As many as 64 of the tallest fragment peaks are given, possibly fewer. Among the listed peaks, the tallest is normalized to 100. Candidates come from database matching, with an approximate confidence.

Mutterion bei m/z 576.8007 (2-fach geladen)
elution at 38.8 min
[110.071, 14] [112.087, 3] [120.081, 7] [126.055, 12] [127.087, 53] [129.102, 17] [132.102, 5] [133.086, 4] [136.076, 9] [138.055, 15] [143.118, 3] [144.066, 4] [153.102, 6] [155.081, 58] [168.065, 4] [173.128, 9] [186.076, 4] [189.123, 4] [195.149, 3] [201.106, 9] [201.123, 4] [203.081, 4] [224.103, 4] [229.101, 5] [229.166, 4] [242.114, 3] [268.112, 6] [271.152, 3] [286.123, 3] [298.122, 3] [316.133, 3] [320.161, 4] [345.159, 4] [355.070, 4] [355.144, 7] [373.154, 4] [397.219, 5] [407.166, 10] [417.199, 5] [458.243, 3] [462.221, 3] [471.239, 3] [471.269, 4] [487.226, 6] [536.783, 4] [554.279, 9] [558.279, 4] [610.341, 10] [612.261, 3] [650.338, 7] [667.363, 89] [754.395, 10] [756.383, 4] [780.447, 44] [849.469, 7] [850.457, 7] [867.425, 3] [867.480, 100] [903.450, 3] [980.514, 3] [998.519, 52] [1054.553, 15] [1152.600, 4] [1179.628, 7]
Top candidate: GPMSLGGRHAGL (confidence 0.99)
PTMs: none
Monoisotopic mass: 1151.5870 Da
Precursor error: -0.1 ppm
Explained intensity: 72%
Bond coverage: 8 of 11
Neutral mass: 1151.587 Da
Order not shown by the fragments: G1-P2, G7-R8, H9-A10
Explained peaks:
[110.071, 14] [Imm-H] [112.087, 3] [Imm-R-NH3] [120.081, 7] [n/a] [126.055, 12] [n/a] [127.087, 53] [a2] [129.102, 17] [n/a] [132.102, 5] [y1] [133.086, 4] [n/a] [136.076, 9] [n/a] [138.055, 15] [n/a] [143.118, 3] [n/a] [144.066, 4] [n/a] [153.102, 6] [n/a] [155.081, 58] [b2] [168.065, 4] [n/a] [173.128, 9] [int(SL-CO)] [186.076, 4] [n/a] [189.123, 4] [y2] [195.149, 3] [n/a] [201.106, 9] [int(PM-CO)] [201.123, 4] [int(SL)] [203.081, 4] [n/a] [224.103, 4] [n/a] [229.101, 5] [int(PM)] [229.166, 4] [n/a] [242.114, 3] [n/a] [268.112, 6] [b3-H2O] [271.152, 3] [int(GGR)] [286.123, 3] [b3] [298.122, 3] [int(PMS-H2O)] [316.133, 3] [int(PMS)] [320.161, 4] [n/a] [345.159, 4] [a4] [355.070, 4] [n/a] [355.144, 7] [b4-H2O] [373.154, 4] [b4] [397.219, 5] [y4] [407.166, 10] [n/a] [417.199, 5] [n/a] [458.243, 3] [n/a] [462.221, 3] [n/a] [471.239, 3] [n/a] [471.269, 4] [n/a] [487.226, 6] [n/a] [536.783, 4] [n/a] [554.279, 9] [n/a] [558.279, 4] [n/a] [610.341, 10] [y6] [612.261, 3] [n/a] [650.338, 7] [y7-NH3] [667.363, 89] [y7] [754.395, 10] [n/a] [756.383, 4] [b8] [780.447, 44] [y8] [849.469, 7] [y9-H2O] [850.457, 7] [y9-NH3] [867.425, 3] [n/a] [867.480, 100] [y9] [903.450, 3] [n/a] [980.514, 3] [y10-H2O] [998.519, 52] [y10] [1054.553, 15] [n/a] [1152.600, 4] [precursor] [1179.628, 7] [n/a]

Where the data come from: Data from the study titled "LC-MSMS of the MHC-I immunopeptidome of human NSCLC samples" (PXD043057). Organism: Homo sapiens. The sample: material: lung tumor tissue; clinical group: non-small cell lung carcinoma; extract: MHC class I immunoprecipitation (W6/32), eluted peptides. Digestion protocol: none (no protease). Instrument | orbitrap.